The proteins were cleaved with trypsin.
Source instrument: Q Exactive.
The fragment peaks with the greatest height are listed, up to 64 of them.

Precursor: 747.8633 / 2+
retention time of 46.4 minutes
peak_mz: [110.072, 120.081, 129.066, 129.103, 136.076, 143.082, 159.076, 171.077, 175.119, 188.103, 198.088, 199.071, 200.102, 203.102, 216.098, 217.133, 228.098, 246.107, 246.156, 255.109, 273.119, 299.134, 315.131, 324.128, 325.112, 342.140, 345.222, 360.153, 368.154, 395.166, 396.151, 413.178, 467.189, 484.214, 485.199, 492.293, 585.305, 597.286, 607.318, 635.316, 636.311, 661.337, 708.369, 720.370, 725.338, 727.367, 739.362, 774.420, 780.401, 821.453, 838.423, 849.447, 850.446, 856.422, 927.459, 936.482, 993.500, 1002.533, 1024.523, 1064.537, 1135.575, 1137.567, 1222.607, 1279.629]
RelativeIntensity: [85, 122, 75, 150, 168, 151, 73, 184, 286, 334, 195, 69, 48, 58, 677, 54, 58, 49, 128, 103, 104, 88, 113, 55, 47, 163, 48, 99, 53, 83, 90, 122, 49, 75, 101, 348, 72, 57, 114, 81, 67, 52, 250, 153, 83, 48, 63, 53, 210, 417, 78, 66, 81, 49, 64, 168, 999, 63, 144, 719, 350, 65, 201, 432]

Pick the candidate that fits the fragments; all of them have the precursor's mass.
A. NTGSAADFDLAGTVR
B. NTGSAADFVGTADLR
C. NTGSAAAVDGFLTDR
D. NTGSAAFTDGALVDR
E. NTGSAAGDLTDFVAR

Chosen: E (NTGSAAGDLTDFVAR). Matched b and y ions per candidate: 9 for A, 9 for B, 10 for C, 9 for D and 16 for E.

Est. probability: 99%
Identified fragments:
Imm-F: 120.08
internal AG: 129.07
internal AA: 143.08
internal TG: 159.08
y1+: 175.12
a2+: 188.10
b2-H2O+: 198.09
b2-NH3+: 199.07
internal AAG: 200.10
b2+: 216.10
internal TGS-H2O: 228.10
internal TGS: 246.11
y2+: 246.16
b3-H2O+: 255.11
b3+: 273.12
internal AAGD: 315.13
b4-H2O+: 342.14
y3+: 345.22
b4+: 360.15
b5-H2O+: 413.18
b6-H2O+: 484.21
b6-NH3+: 485.20
y4+: 492.29
y5+: 607.32
y6+: 708.37
y7+: 821.45
y8+: 936.48
y9+: 993.50
y10+: 1064.54
y11+: 1135.58
y12+: 1222.61
y13+: 1279.63